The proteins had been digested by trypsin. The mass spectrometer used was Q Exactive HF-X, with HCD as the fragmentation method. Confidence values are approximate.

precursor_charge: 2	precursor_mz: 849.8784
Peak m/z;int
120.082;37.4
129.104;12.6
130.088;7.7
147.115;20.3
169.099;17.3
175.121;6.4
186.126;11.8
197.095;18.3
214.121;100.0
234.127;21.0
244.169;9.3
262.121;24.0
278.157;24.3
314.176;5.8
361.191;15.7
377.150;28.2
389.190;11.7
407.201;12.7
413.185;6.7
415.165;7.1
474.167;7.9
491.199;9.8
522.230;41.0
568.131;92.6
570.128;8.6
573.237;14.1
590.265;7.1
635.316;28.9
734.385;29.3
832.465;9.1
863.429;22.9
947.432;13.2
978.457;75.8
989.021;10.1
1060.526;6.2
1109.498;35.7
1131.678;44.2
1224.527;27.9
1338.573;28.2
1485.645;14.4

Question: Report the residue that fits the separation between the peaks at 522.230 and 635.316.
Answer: Gap of 113.086 observed, consistent with residue mass 113.084 for leucine or isoleucine (L/I).

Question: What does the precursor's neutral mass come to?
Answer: In daltons, 1697.742, from (m/z − 1.00728) × 2.

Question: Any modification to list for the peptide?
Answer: Yes. To be listed: deamidation on N7.

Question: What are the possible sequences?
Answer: VNFNDMN[+0.9840]EVIDEMK
Probability correct: 99%
Other candidates: nothing close

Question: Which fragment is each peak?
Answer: {"y1 +K": 147.115, "y2 +M": 278.157, "y3 +E": 407.201, "y4 +D": 522.230, "y5 +I": 635.316, "y6 +V": 734.385, "y7 +E": 863.429, "y8 +N[+0.9840]": 978.457, "y9 +M": 1109.498, "y10 +D": 1224.527, "y11 +N": 1338.573, "y12 +F": 1485.645, "b2 +VN": 214.121, "b3 +F": 361.191, "b5 +ND": 590.265, "y1-H2O": 129.104, "y1-NH3": 130.088, "y3-H2O": 389.190, "b2-NH3": 197.095, "b5-NH3": 573.237, "a2": 186.126, "int. NF-CO": 234.127, "int. NF": 262.121, "int. FND": 377.150, "int. NFND": 491.199, "imm F": 120.082}

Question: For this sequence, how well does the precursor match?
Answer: Compared with the calculated m/z (849.8711), the error amounts to +8.6 ppm.

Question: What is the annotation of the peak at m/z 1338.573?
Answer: The peak at m/z 1338.573 belongs to y11, i.e. the last 11 residues (NDMNEVIDEMK), charge 1+.